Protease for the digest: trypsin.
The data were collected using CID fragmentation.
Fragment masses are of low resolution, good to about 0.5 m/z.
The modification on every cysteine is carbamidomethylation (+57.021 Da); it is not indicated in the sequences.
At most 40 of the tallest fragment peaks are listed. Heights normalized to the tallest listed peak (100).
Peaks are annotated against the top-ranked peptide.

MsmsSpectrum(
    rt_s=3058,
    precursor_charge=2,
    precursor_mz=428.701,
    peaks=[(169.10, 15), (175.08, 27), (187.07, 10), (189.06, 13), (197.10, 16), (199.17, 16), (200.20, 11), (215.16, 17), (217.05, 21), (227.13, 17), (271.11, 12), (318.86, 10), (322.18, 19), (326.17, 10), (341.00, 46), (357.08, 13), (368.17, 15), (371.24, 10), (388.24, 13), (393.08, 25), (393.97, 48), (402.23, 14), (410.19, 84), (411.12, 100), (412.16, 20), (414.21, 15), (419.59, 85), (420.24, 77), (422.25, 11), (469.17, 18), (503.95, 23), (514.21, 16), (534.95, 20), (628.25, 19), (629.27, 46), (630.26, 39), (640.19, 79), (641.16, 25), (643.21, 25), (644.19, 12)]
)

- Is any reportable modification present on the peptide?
  No, nothing to report.

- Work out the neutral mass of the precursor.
  855.387 Da, the result of (m/z minus 1.00728) times 2.

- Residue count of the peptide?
  Its length is 7 residues.

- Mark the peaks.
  {"y1 +R": 175.08, "y2 +F": 322.18, "y3 +F": 469.17, "y5 +GN": 640.19, "y6(2+) +T": 371.24, "b2 +DT": 217.05, "b4 +GN": 388.24, "a2": 189.06, "parent-H2O(2+)": 419.59, "y5 isotope": 641.16}

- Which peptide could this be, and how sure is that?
  DTGNFFR
Est. probability: 0.98

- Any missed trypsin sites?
  Missed cleavages: none.

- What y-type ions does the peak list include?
  y1, y2, y3, y5 and y6.